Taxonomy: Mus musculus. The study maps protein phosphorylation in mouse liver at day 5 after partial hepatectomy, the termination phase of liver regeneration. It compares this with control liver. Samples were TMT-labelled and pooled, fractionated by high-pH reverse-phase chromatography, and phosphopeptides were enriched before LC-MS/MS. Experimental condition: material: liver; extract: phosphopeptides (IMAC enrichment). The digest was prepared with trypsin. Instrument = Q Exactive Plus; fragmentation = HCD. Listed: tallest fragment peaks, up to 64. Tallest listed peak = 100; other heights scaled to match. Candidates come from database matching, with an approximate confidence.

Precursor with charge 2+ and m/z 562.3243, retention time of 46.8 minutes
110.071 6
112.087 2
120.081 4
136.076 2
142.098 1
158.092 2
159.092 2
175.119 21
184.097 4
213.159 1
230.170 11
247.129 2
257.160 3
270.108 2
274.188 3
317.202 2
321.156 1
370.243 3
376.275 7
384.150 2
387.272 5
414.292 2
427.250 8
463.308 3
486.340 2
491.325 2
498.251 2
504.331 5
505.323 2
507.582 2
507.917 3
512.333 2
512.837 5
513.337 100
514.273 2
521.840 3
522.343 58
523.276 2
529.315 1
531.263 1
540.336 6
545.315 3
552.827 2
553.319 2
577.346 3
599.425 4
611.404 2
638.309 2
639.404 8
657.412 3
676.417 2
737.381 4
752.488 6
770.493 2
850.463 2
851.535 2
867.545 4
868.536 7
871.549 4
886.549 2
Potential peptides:
- [TMT6plex]-GGT[Phospho]LVLVR (high)
Modified residues: a TMT 6/10/11-plex tag on the N-terminus and phosphorylation on T3
Monoisotopic mass: 1122.6365 Da
Precursor mass error: -2.2 ppm
Explained intensity: 54%
Bonds covered: 5 of 7
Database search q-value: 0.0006
Observed mass: 1122.634 Da
Fragment matches:
imm. R-NH3 112.087
y1-NH3 158.092
y1 175.119
internal-LV 213.159
cleaved tag 230.170
y2-NH3 257.160
y2 274.188
y3-NH3 370.243
y3 387.272
b3-H3PO4 427.250
y4 486.340
precursor-H3PO4++ 513.337
b4-H3PO4 540.336
precursor-H2O++ 553.319
y5 599.425
b4 638.309
b5-H3PO4 639.404
b5 737.381
b6-H3PO4 752.488
b6 850.463